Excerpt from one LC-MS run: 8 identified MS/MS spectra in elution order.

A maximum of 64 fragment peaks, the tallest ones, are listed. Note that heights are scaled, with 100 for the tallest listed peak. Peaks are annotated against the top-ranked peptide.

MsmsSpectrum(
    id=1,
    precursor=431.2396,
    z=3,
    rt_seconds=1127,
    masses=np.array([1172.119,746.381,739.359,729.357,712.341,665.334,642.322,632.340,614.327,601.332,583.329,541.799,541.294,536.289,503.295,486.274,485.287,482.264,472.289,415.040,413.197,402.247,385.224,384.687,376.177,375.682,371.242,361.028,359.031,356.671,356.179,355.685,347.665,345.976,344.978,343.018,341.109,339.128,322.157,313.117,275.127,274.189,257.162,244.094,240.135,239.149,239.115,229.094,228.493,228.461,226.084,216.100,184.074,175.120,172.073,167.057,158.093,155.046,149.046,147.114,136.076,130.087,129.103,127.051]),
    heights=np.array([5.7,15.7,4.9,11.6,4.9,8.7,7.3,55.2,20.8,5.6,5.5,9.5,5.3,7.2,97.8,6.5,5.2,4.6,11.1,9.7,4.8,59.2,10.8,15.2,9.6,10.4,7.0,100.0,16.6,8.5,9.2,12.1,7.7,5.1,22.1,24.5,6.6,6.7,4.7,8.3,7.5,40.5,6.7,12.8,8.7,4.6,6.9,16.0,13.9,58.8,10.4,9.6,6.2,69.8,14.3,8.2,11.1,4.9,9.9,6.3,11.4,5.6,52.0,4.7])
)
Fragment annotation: 175.120 y1 +R | 322.157 y2 +M(+15.99) | 536.289 y4 +TL | 665.334 y5 +E | 257.162 b2 +KQ | 158.093 y1-NH3 | 371.242 y3-CH4SO | 472.289 y4-CH4SO | 601.332 y5-CH4SO | 239.149 b2-H2O | 240.135 b2-NH3 | 482.264 b4-NH3
ID: KQLEKETLM(+15.99)R, 0.90
Chemical formula: C54H98N16O18S | Theoretical neutral mass: 1290.6966 Da | Precursor mass error: +0.3 ppm | Explained intensity: 14%

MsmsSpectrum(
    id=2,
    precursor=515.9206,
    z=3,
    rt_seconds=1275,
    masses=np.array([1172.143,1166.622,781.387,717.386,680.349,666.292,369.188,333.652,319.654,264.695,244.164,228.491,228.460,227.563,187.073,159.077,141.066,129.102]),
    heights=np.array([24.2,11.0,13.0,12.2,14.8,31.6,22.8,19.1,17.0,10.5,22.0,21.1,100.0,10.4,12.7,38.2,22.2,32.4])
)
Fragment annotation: 244.164 y2 +PK | 781.387 y6 | 680.349 y11²⁺ | 187.073 b2 +GE | 666.292 b6 | 333.652 b6²⁺ | 129.102 y1-H2O | 159.077 a2
ID: GEADRHVFDM(+15.99)KPK, 0.90
Chemical formula: C66H104N20O21S | Theoretical neutral mass: 1544.7406 Da | Precursor mass error: -0.4 ppm | Explained intensity: 42%

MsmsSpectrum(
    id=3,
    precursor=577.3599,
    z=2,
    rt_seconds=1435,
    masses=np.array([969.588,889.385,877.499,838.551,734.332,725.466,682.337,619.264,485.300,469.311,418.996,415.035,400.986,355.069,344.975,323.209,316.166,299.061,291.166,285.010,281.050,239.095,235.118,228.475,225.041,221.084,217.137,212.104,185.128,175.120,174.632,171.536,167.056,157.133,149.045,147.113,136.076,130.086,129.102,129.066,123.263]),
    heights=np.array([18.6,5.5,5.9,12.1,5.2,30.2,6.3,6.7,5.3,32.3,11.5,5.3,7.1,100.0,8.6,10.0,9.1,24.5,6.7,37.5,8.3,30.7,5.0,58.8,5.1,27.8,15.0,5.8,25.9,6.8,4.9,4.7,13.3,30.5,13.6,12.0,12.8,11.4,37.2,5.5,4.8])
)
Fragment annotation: 147.113 y1 +K | 469.311 y4 +PPK | 725.466 y7 +GAK | 838.551 y8 +L | 969.588 y9 +M | 485.300 y9²⁺ | 185.128 b2 +AI | 316.166 b3 +M | 129.102 y1-H2O | 130.086 y1-NH3 | 157.133 a2 | 323.209 internal KPP
ID: AIMLGAKPPKK, 0.99
Chemical formula: C53H96N14O12S | Theoretical neutral mass: 1152.7053 Da | Precursor mass error: -0.0 ppm | Explained intensity: 34%

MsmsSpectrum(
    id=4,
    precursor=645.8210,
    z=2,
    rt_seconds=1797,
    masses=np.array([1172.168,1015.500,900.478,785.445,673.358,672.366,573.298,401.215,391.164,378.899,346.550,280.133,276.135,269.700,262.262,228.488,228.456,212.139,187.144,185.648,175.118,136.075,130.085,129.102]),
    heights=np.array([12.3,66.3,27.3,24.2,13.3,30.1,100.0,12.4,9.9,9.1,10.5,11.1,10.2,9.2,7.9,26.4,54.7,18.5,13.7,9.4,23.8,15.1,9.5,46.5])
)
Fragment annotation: 175.118 y1 +R | 573.298 y5 | 672.366 y6 +V | 785.445 y7 +L | 900.478 y8 +D | 1015.500 y9 +D | 276.135 b2 +M(+15.99)K | 391.164 b3 +D | 212.139 b2-CH4SO
ID: M(+15.99)KDDLVPETAR, 0.99
Chemical formula: C53H91N15O20S | Theoretical neutral mass: 1289.6286 Da | Precursor mass error: -0.9 ppm | Explained intensity: 54%

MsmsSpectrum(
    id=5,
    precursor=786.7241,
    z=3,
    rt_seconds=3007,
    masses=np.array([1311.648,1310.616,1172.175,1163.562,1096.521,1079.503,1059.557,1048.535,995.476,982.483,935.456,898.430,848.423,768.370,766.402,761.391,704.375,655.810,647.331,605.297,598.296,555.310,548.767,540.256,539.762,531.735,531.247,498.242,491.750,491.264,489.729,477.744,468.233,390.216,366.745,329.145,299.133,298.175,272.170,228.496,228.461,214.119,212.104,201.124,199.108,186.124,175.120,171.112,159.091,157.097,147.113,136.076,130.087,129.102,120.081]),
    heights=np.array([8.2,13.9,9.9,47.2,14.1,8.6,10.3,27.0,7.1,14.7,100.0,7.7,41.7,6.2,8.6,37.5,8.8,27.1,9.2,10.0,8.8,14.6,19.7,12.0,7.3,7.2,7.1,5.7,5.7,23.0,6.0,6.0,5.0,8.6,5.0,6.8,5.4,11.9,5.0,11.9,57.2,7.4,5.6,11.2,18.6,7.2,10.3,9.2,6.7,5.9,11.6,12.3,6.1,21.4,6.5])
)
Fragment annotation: 147.113 y1 +K | 390.216 y3 +GW | 491.264 y4 +T | 704.375 y7 +GGV | 761.391 y8 +G | 848.423 y9 +S | 935.456 y10 +S | 468.233 y10²⁺ | 1048.535 y11 +I | 1163.562 y12 +D | 199.108 b2 +TP | 298.175 b3 +V | 555.310 b5 +KE | 766.402 b7 +PN | 982.483 b9 +SE | 491.750 b9²⁺ | 1096.521 b10 +N | 548.767 b10²⁺ | 598.296 b11²⁺ +V | 1310.616 b12 +D | 655.810 b12²⁺ | 129.102 y1-H2O | 130.087 y1-NH3 | 1079.503 b10-NH3 | 539.762 b10-H2O²⁺ | 540.256 b10-NH3²⁺ | 171.112 a2 | 157.097 internal GV | 186.124 internal NV-CO | 201.124 internal IS | 212.104 internal PN | 214.119 internal NV | 299.133 internal PNS | 329.145 internal NVD | 159.091 Imm-W
ID: TPVKEPNSENVDISSGGGVTGWK, 0.99
Chemical formula: C101H160N28O37 | Theoretical neutral mass: 2357.1499 Da | Precursor mass error: +0.2 ppm | Explained intensity: 74%

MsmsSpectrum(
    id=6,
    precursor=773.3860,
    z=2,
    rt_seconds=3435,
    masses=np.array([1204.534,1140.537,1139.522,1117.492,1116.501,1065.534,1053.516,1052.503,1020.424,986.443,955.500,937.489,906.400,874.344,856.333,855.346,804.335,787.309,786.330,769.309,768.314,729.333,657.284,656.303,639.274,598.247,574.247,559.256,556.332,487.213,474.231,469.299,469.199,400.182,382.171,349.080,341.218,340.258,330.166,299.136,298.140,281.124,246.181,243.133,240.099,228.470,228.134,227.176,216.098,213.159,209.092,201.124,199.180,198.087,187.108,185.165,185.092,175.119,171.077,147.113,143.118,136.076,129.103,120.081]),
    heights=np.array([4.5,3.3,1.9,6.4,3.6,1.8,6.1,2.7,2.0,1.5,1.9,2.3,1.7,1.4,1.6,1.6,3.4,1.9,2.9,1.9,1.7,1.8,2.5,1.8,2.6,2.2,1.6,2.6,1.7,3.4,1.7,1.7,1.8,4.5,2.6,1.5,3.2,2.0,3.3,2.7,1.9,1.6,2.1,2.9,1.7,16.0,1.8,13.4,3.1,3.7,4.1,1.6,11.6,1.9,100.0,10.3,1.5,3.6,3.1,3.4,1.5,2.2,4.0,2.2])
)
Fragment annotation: 187.108 y2 +PA | 227.176 b2 +LI | 340.258 b3 +I | 469.299 b4 +E | 556.332 b5 +S | 955.500 b9 | 298.140 y3-H2O | 937.489 b9-H2O | 199.180 a2 | 185.092 internal SP | 198.087 internal NT-H2O | 216.098 internal NT | 243.133 internal IE | 281.124 internal PSN-H2O | 299.136 internal PSN | 330.166 internal IES | 400.182 internal PSNT | 487.213 internal PSNTS | 574.247 internal PSNTSS
ID: LIIESPSNTSSTEPA, 0.90
Chemical formula: C65H108N16O27 | Theoretical neutral mass: 1544.7570 Da | Precursor mass error: +0.3 ppm | Explained intensity: 54%

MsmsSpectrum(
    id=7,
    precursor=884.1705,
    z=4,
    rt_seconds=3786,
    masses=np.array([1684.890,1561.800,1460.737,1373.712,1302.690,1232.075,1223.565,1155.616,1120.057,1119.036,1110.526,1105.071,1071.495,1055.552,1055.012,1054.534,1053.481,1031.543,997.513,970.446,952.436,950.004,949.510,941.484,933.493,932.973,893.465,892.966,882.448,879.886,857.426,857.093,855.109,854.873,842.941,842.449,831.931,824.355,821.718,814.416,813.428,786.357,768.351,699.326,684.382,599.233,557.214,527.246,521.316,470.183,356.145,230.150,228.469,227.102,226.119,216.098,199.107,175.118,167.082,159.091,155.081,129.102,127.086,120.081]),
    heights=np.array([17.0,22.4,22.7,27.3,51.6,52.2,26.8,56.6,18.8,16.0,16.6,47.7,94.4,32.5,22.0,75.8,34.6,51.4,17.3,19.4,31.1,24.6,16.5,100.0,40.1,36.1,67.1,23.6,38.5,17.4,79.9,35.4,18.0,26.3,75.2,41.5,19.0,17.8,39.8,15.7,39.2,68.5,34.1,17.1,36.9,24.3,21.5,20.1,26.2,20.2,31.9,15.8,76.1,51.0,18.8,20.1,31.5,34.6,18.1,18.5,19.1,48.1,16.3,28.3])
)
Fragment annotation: 175.118 y1 +R | 521.316 y4 +FAK | 684.382 y5 +Y | 813.428 y6 +E | 941.484 y7 +Q | 1155.616 y9 +TI | 1302.690 y10 +F | 1373.712 y11 +A | 1460.737 y12 +S | 1561.800 y13 +T | 831.931 y14²⁺ +T | 882.448 y15²⁺ +T | 932.973 y16²⁺ +T | 997.513 y17²⁺ +E | 1054.534 y18²⁺ +N | 1119.036 y19²⁺ +E | 1232.075 y21²⁺ +PE | 821.718 y21³⁺ | 230.150 b2 +KT | 699.326 b7 | 786.357 b8 +S | 970.446 b10 +PS | 1071.495 b11 +T | 1110.526 y19-NH3²⁺ | 1223.565 y21-NH3²⁺ | 768.351 b8-H2O | 952.436 b10-H2O | 1053.481 b11-H2O | 527.246 b11-H2O²⁺ | 199.107 internal TP | 227.102 internal PE | 356.145 internal PEE | 599.233 internal PEENE | 120.081 Imm-F
ID: KTPEGDASPSTPEENETTTTSAFTIQEYFAKR, 0.99
Chemical formula: C152H233N39O58 | Theoretical neutral mass: 3532.6482 Da | Precursor mass error: +1.3 ppm | Explained intensity: 57%

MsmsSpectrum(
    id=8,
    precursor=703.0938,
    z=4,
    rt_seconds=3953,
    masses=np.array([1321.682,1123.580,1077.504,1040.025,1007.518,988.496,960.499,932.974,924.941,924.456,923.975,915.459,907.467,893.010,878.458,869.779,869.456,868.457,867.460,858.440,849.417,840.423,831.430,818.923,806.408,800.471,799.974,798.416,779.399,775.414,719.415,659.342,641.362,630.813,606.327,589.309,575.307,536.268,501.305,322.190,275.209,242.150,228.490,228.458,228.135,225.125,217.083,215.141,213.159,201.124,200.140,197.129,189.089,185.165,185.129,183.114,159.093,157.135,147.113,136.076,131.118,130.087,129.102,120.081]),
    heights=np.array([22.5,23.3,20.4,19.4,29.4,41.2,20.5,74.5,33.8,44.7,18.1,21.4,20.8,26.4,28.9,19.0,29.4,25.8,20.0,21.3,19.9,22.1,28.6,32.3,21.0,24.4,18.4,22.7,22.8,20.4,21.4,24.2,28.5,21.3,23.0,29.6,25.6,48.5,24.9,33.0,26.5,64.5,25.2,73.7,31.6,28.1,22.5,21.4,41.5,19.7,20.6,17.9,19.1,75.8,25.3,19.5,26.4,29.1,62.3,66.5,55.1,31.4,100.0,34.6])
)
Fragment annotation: 147.113 y1 +K | 575.307 y5 | 775.414 y7 +SL | 960.499 y9 +GQ | 1123.580 y10 +Y | 630.813 y11²⁺ +H | 606.327 b5 | 719.415 b6 +L | 1077.504 b9 +NED | 129.102 y1-H2O | 130.087 y1-NH3 | 589.309 b5-NH3 | 136.076 Imm-Y
ID: KSIYNLNEDEELTHYGQSLADIEK, 0.90
Chemical formula: C122H189N31O45 | Theoretical neutral mass: 2808.3454 Da | Precursor mass error: +0.3 ppm | Explained intensity: 23%

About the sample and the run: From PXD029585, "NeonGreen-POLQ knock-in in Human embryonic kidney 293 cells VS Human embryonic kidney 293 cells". The material is from Homo sapiens. Experimental condition: strain: HEK-293T; material: nuclear extract; extract: mNeonGreen-Trap immunoprecipitation. Proteolysis was carried out with trypsin. Acquisition details: instrument Orbitrap Exploris 480, fragmentation HCD.